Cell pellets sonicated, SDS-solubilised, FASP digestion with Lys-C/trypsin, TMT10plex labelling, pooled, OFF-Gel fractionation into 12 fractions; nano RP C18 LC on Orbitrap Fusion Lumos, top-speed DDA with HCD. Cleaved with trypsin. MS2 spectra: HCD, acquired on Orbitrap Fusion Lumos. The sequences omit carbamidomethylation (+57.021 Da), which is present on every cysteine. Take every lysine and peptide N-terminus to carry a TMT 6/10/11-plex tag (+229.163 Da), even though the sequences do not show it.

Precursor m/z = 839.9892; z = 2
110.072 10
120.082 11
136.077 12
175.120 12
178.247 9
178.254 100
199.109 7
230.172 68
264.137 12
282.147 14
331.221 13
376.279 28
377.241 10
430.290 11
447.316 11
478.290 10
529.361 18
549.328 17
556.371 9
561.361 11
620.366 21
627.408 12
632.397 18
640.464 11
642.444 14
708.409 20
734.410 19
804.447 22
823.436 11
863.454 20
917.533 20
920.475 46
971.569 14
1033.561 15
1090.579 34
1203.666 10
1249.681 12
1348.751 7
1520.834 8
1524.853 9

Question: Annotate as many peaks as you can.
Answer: 175.12 y1 | 708.41 y6 | 823.44 y7 | 1249.68 y11 | 1348.75 y12 | 331.22 b1 | 430.29 b2 | 529.36 b3 | 642.44 b4 | 971.57 b7 | 136.08 imm(Y) | 230.17 tag ion

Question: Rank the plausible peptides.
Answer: TVVLVDDVLYTGR
Certainty: 99%

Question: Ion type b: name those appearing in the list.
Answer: b1, b2, b3, b4 and b7.

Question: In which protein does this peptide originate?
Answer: Bifunctional protein PyrR (pyrR, B8FT14), residues 100 to 112.

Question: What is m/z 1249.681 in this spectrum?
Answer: The peak at m/z 1249.681 belongs to y11, i.e. the last 11 residues (VLVDDVLYTGR), charge 1+.